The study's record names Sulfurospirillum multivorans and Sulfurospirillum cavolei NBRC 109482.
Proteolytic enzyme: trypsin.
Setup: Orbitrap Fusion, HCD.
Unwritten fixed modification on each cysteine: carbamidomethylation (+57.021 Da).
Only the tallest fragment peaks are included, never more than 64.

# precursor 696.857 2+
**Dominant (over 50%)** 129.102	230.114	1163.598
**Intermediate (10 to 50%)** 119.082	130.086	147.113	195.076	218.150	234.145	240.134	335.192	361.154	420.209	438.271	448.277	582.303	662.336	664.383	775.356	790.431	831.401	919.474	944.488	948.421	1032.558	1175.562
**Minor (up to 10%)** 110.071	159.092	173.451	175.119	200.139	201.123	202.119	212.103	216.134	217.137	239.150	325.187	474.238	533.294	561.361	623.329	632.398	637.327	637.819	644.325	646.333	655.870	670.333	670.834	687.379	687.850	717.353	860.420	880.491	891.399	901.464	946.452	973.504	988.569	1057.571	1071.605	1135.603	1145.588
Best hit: TQMIEKELSDAK
Confidence in the match: high
Close rivals: -
PTMs: none; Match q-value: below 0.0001; Organism: Sulfurospirillum multivorans; Observed mass: 1391.699 Da
What each peak is: y1-H2O (129.102), y1-NH3 (130.086), y1 (147.113), y2-H2O (200.139), y2-NH3 (201.123), a2 (202.119), b2-H2O (212.103), y2 (218.150), b2 (230.114), b3 (361.154), y4 (420.209), b4 (474.238), y5 (533.294), y10^2+ (582.303), y11-H2O^2+ (637.327), y11-NH3^2+ (637.819), y6-H2O (644.325), y11^2+ (646.333), y6 (662.336), precursor-H2O^2+ (687.850), y7 (790.431), b7 (860.420), y8-H2O (901.464), y8 (919.474), b8 (973.504), y9 (1032.558), y10-H2O (1145.588), y10 (1163.598), b10 (1175.562)
Another precursor seems to contribute: KQM(ox)ENLALITSK (2+, m/z 696.38): y2 (234.145), y3 (335.192), y4 (448.277), y5 (561.361), y6 (632.398), b7 (831.401), b8 (944.488), y9 (988.569), b9 (1057.571), y10 (1135.603)